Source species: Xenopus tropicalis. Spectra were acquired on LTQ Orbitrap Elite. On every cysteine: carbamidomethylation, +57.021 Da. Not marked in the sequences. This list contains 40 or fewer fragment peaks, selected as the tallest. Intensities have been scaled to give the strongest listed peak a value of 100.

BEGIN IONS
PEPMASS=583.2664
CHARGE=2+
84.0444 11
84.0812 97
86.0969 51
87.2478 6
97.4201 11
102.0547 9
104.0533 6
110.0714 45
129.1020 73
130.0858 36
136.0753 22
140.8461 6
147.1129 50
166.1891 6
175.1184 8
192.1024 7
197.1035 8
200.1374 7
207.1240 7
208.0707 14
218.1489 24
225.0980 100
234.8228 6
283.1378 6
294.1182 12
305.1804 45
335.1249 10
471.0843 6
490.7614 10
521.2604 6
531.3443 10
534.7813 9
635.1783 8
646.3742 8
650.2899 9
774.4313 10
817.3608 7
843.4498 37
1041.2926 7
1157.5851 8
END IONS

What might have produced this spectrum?
SHS[Phospho]QDLLSAK
Probability correct: 0.99

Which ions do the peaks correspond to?
147.11 [y1+], 218.15 [y2+], 305.18 [y3+], 531.34 [y5+], 646.37 [y6+], 774.43 [y7+], 225.10 [b2+], 635.18 [b5+], 129.10 [y1-H2O+], 130.09 [y1-NH3+], 200.14 [y2-H2O+], 843.45 [y8-H3PO4+], 490.76 [y9-H3PO4++], 294.12 [b3-H3PO4+], 650.29 [b6-H3PO4+], 197.10 [a2+], 84.04 [immonium Q-NH3], 84.08 [immonium K-NH3], 86.10 [immonium L/I], 110.07 [immonium H]

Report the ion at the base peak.
The ion observed at m/z 225.0980 is b2+. It represents the first 2 residues (SH), charge 1+.

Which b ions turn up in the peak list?
b2 and b5.

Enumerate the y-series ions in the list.
y1, y2, y3, y5, y6 and y7.